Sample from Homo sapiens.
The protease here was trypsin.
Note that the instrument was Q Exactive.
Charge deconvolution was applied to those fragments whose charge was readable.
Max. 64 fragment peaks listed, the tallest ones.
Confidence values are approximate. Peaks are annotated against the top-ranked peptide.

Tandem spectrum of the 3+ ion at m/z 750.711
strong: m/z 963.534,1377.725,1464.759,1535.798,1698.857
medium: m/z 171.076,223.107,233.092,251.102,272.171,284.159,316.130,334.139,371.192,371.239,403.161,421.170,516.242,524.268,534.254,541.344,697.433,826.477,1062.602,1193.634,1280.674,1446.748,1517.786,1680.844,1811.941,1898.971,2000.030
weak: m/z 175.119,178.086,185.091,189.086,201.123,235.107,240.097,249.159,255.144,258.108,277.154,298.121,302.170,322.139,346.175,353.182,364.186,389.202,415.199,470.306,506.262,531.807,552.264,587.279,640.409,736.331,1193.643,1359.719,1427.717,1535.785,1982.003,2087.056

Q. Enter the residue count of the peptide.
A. The peptide has 21 residues.

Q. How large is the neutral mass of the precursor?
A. M = (m/z − 1.00728) × 3 = 2249.111 Da.

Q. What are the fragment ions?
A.
| m/z | ion |
|---|---|
| 175.119 | y1 +R |
| 272.171 | y2 +P |
| 371.239 | y3 +V |
| 470.306 | y4 +V |
| 541.344 | y5 +A |
| 640.409 | y6 +V |
| 697.433 | y7 +G |
| 826.477 | y8 +E |
| 963.534 | y9 +H |
| 1062.602 | y10 +V |
| 531.807 | y10^2 |
| 1193.643 | y11 +M |
| 1280.674 | y12 +S |
| 1377.725 | y13 +P |
| 1464.759 | y14 +S |
| 1535.798 | y15 +A |
| 1698.857 | y16 +Y |
| 1811.941 | y17 +L |
| 1898.971 | y18 +S |
| 2000.030 | y19 +T |
| 2087.056 | y20 +S |
| 251.102 | b2 +YS |
| 552.264 | b5 +TSL |
| 255.144 | y2-17 |
| 1359.719 | y13-18 |
| 1446.748 | y14-18 |
| 1517.786 | y15-18 |
| 1680.844 | y16-18 |
| 1982.003 | y19-18 |
| 233.092 | b2-18 |
| 334.139 | b3-18 |
| 421.170 | b4-18 |
| 534.254 | b5-18 |
| 223.107 | a2 |
| 524.268 | a5 |
| 171.076 | internal-ST-18 |
| 185.091 | internal-SP |
| 189.086 | internal-ST |
| 201.123 | internal-SL |
| 235.107 | internal-YA |
| 249.159 | internal-LY-28 |
| 277.154 | internal-LY |
| 284.159 | internal-TSL-18 |
| 298.121 | internal-PSM-18 |
| 302.170 | internal-TSL |
| 316.130 | internal-PSM |
| 322.139 | internal-YAS |
| 346.175 | internal-SLY-18 |
| 364.186 | internal-SLY |
| 389.202 | internal-STSL |
| 403.161 | internal-SPSM |
| 415.199 | internal-PSMV |

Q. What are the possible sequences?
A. YSTSLYASPSMVHEGVAVVPR (confident)

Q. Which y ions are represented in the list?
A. y1, y2, y3, y4, y5, y6, y7, y8, y9, y10, y11, y12, y13, y14, y15, y16, y17, y18, y19 and y20.

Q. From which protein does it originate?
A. Serine/threonine-protein kinase/endoribonuclease IRE1 (ERN1, O75460), residues 289 to 309.

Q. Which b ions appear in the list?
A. b2 and b5.

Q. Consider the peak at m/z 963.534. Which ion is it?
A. m/z 963.534 = y9; the last 9 residues (HEGVAVVPR), charge 1+.